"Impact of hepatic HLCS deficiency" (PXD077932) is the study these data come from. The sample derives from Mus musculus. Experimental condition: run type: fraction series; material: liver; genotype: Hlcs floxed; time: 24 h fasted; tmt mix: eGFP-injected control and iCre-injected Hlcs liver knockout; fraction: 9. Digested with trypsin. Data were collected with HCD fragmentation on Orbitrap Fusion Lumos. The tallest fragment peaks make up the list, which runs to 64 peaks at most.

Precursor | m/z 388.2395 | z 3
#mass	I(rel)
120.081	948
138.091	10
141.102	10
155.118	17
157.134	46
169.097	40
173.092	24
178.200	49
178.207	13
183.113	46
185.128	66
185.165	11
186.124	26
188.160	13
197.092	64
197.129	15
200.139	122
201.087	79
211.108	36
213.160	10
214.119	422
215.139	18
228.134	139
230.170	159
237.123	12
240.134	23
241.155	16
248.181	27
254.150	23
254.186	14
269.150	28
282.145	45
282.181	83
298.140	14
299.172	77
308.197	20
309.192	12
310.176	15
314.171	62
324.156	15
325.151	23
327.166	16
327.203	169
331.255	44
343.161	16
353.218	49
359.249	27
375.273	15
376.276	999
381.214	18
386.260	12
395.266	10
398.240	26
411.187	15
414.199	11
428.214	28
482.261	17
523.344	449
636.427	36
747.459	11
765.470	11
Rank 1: VNLAELFK(tmt) 99%
Mods: a TMT 6/10/11-plex tag on K8; Molecular formula: C52[13C]4H92N11[15N]O14; Backbone bonds with an ion: 6 of 7; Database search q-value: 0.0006; Protein: Peroxiredoxin-5, mitochondrial (Prdx5, P99029); Protein positions: 72-79; Organism: Mus musculus
Labelled peaks: {"Imm-F": 120.081, "internal LA-CO": 157.134, "internal AE-CO": 173.092, "internal LA": 185.128, "a2": 186.124, "b2-NH3": 197.092, "internal NL-CO": 200.139, "internal AE": 201.087, "b2": 214.119, "internal NL": 228.134, "cleaved tag": 230.170, "internal NLA": 299.172, "b3-H2O": 309.192, "b3-NH3": 310.176, "internal LAE": 314.171, "b3": 327.203, "y1-NH3": 359.249, "y1": 376.276, "b4-NH3": 381.214, "b4": 398.240, "internal NLAE": 428.214, "y2": 523.344, "y3": 636.427, "y4-H2O": 747.459, "y4": 765.470}